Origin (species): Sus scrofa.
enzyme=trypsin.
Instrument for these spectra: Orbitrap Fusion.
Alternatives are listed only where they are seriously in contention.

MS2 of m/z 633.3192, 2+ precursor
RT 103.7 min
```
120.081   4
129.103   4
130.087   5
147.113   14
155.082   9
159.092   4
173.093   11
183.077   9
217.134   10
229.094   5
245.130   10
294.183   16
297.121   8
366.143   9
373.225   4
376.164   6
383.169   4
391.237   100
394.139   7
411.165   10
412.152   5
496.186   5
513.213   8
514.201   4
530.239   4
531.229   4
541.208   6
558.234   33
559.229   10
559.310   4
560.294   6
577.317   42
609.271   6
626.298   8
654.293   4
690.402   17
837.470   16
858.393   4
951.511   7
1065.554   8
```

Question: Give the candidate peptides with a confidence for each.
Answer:
1. EANNFLWPFK (very strong)

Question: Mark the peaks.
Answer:
391.237 y3
577.317 y4
558.234 b5-H2O
690.402 y5
294.183 y2
837.470 y6
147.113 y1
173.093 a2
411.165 b4-H2O
245.130 internal PF
217.134 internal PF-CO
183.077 b2-H2O
1065.554 y8
297.121 b3-H2O
951.511 y7
376.164 internal NNF
560.294 y4-NH3
130.087 y1-NH3
229.094 internal NN
412.152 b4-NH3
129.103 y1-H2O
120.081 imm. F
373.225 y3-H2O
159.092 imm. W
559.310 y4-H2O